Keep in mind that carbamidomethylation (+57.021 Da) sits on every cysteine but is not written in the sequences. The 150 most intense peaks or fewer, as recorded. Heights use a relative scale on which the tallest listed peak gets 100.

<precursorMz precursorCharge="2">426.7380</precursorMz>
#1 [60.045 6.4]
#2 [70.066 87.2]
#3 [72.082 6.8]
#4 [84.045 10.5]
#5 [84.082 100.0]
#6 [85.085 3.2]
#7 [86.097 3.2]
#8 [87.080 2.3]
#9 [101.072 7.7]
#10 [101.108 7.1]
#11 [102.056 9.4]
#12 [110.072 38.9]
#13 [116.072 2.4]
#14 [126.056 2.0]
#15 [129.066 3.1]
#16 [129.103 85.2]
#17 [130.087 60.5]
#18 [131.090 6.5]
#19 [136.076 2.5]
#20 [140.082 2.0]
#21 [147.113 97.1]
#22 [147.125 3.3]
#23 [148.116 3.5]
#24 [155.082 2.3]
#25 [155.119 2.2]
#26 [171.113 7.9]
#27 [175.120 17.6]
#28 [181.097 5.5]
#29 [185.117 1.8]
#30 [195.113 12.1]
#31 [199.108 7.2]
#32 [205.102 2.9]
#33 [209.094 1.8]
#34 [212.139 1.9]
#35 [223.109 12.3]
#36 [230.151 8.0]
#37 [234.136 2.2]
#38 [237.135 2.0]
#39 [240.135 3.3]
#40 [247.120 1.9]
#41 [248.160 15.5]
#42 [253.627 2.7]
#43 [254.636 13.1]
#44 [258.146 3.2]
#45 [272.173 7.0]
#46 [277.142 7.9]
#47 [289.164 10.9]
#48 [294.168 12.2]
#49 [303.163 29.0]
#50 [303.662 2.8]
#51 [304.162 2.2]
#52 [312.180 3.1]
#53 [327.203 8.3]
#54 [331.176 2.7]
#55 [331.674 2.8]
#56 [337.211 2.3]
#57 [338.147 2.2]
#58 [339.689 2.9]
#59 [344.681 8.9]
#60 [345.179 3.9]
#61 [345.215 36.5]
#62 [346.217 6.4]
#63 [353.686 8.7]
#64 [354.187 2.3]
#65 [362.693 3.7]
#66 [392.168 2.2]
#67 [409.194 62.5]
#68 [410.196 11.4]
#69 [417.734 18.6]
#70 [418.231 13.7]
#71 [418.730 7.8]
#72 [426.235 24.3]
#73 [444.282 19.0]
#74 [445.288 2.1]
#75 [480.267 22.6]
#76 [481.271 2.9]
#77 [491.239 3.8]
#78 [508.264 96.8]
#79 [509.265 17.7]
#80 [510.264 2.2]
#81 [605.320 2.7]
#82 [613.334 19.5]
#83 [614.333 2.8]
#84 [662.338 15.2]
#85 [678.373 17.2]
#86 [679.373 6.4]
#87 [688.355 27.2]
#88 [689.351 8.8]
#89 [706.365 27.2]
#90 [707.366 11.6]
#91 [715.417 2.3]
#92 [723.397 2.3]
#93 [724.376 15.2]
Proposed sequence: HRDVPTK
Chance of being right: 0.99
PTMs: none
Formula: C36H61N13O11
Calculated mass: 851.4613 Da
Explained intensity: 79%
Bonds covered: 6 of 6
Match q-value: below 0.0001
Protein: Phytanoyl-CoA hydroxylase-interacting protein (Phyhip, Q8K0S0)
Species: Mus musculus
Neutral mass: 851.461 Da
Peak identities: 70.066 = imm P; 72.082 = imm V; 84.082 = imm K-NH3; 85.085 = imm K-NH3 isotope; 101.108 = imm K; 110.072 = imm H; 129.103 = y1-H2O; 130.087 = y1-NH3; 131.090 = y1-NH3 isotope; 147.113 = y1; 148.116 = y1 isotope; 171.113 = internal PT-CO; 181.097 = internal PT-H2O; 199.108 = internal PT; 230.151 = y2-H2O; 248.160 = y2; 254.636 = b4++; 277.142 = b2-NH3; 294.168 = b2; 303.163 = b5++; 303.662 = b5++ isotope; 304.162 = b5++ 2nd isotope; 327.203 = y3-H2O; 344.681 = b6-H2O++; 345.179 = b6-H2O++ isotope; 345.215 = y3; 346.217 = y3 isotope; 353.686 = b6++; 354.187 = b6++ isotope; 392.168 = b3-NH3; 409.194 = b3; 410.196 = b3 isotope; 417.734 = parent-H2O++; 444.282 = y4; 445.288 = y4 isotope; 480.267 = a4; 481.271 = a4 isotope; 491.239 = b4-NH3; 508.264 = b4; 509.265 = b4 isotope; 510.264 = b4 2nd isotope; 605.320 = b5; 678.373 = a6; 679.373 = a6 isotope; 688.355 = b6-H2O; 706.365 = b6; 707.366 = b6 isotope; 715.417 = y6

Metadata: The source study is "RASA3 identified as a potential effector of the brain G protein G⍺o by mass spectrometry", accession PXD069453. Taxonomy: Mus musculus. Recorded for this sample: material: whole brain lysate immunoprecipitate; treatment: anti-Gαo IP, GTPγS; dose: 100 µM nucleotide; extract: gel plug in-gel tryptic digest. Proteins were subjected to digestion with trypsin. Instrument | Q Exactive Plus.